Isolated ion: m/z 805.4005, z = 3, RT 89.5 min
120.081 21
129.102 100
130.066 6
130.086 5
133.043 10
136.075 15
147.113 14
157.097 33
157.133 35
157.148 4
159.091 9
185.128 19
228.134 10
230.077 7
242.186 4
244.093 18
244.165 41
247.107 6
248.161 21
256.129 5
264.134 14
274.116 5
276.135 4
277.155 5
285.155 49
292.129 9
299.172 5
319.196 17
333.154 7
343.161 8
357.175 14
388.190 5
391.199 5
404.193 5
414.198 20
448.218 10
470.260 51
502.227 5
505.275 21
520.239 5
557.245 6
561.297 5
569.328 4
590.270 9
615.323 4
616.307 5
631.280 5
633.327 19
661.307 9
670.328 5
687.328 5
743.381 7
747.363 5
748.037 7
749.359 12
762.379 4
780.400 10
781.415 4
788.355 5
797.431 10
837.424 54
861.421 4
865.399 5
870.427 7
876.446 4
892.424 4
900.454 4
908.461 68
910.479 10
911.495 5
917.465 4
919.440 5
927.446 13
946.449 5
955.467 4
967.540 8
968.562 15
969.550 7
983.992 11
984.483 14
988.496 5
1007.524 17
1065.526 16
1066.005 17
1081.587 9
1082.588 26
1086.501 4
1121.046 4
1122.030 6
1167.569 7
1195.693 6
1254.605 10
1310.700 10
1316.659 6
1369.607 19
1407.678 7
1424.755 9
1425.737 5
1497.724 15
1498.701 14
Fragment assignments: imm(F) = 120.081; a2 = 129.102; y1-NH3 = 130.086; imm(C(cam)) = 133.043; imm(Y) = 136.075; y1 = 147.113; b2 = 157.097; imm(W) = 159.091; VQ internal = 228.134; IK internal = 242.186; NE internal = 244.093; y2 = 248.161; QY-CO internal = 264.134; FQ internal = 276.135; YL internal = 277.155; b3 = 285.155; QY internal = 292.129; y3 = 319.196; GFQ internal = 333.154; LNE internal = 357.175; VQY internal = 391.199; AGFQ internal = 404.193; b4 = 448.218; LNEI internal = 470.260; y4 = 505.275; YLNE internal = 520.239; b5 = 561.297; y5-H2O = 615.323; y5-NH3 = 616.307; y5 = 633.327; y13++ = 749.359; y6-H2O = 762.379; y6 = 780.400; y7 = 837.424; y15-H2O++ = 861.421; y15++ = 870.427; b8-NH3 = 900.454; y8 = 908.461; b8 = 917.465; y16++ = 927.446; b17-H2O++ = 946.449; b17++ = 955.467; y17++ = 983.992; y9 = 1007.524; y18++ = 1065.526; y19-NH3++ = 1121.046; y10 = 1167.569; y11 = 1254.605; y12 = 1369.607; b12 = 1407.678; y13 = 1497.724
Top hit: GVQYLNEIKDSC(cam)VAGFQWATK
Probability: 99%
Not ruled out: none close
Molecular formula: C108H164N28O33S
Share of listed intensity explained: 64%
Bond coverage: 18 of 20
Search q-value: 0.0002
Neutral mass: 2413.180 Da

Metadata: Protease: trypsin. The mass spectrometer used for acquisition was Q Exactive HF.